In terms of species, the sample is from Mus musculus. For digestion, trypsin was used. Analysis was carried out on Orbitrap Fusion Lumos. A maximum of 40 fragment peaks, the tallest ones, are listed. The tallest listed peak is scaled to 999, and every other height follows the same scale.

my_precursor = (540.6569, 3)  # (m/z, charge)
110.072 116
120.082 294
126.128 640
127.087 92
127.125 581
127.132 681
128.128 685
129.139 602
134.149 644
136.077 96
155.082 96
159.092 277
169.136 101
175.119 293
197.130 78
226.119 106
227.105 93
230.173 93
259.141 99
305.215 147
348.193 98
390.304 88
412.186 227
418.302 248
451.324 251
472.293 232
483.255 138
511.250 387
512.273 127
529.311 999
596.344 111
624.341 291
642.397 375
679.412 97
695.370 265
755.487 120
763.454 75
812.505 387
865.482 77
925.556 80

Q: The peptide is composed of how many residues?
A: 17 residues long.

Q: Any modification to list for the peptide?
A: None to report.

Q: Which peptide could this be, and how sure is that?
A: PEGGAVLALGLLGPVTR
Conf.: 99%

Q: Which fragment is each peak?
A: 175.119 y1, 227.105 b2, 259.141 y2-NH3, 412.186 b5, 472.293 y4, 511.250 b6, 529.311 y5, 596.344 a7, 624.341 b7, 642.397 y6, 695.370 b8, 755.487 y7, 812.505 y8, 865.482 b10

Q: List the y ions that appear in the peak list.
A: y1, y4, y5, y6, y7 and y8.